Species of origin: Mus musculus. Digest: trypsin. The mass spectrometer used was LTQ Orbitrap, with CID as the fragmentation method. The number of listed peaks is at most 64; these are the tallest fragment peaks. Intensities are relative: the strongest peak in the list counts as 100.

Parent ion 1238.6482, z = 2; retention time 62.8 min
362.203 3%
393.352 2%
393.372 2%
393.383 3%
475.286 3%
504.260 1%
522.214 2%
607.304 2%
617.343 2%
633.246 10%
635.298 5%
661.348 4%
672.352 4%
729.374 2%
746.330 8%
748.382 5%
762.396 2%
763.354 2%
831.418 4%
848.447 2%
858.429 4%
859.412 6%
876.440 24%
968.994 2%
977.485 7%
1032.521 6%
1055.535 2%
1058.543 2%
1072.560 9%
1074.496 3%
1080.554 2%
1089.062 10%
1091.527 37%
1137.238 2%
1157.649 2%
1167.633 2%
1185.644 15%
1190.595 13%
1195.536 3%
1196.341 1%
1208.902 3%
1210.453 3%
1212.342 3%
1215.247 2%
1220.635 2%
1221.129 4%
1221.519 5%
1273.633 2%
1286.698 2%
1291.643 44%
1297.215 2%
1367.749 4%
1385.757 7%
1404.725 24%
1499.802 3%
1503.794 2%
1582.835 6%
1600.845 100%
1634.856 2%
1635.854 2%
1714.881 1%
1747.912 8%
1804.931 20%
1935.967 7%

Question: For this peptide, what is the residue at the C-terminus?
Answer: Lysine, symbol K.

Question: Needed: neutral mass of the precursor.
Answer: 2475.282 Da, obtained as 2 × (m/z − 1.00728).

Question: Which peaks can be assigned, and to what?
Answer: 362.203 is y3+ +SQK | 475.286 is y4+ +I | 661.348 is y6+ +GE | 762.396 is y7+ +T | 977.485 is y9+ +TN | 1091.527 is y10+ +N | 1190.595 is y11+ +V | 1291.643 is y12+ +T | 1404.725 is y13+ +I | 1503.794 is y14+ +V | 1747.912 is y16+ +FP | 1804.931 is y17+ +G | 1935.967 is y18+ +M | 1032.521 is y19++ +Q | 1089.062 is y20++ +L | 672.352 is b5+ | 729.374 is b6+ +G | 876.440 is b7+ +F | 1072.560 is b9+ +PV | 1185.644 is b10+ +I | 1286.698 is b11+ +T | 1385.757 is b12+ +V | 1499.802 is b13+ +N | 1600.845 is b14+ +T | 1714.881 is b15+ +N | 1074.496 is y10-NH3+ | 1273.633 is y12-H2O+ | 1080.554 is y20-NH3++ | 858.429 is b7-H2O+ | 859.412 is b7-NH3+ | 1055.535 is b9-NH3+ | 1167.633 is b10-H2O+ | 1367.749 is b12-H2O+ | 1582.835 is b14-H2O+ | 848.447 is a7+ | 1157.649 is a10+

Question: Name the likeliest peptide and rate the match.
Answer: WILQMGFPVITVNTNTGEISQK [0.99]

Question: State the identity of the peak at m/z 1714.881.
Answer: At m/z 1714.881: b15+, corresponding to the first 15 residues (WILQMGFPVITVNTN), charge 1+.

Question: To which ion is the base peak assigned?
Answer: Peak m/z 1600.845 -> b14+: the first 14 residues (WILQMGFPVITVNT), charge 1+.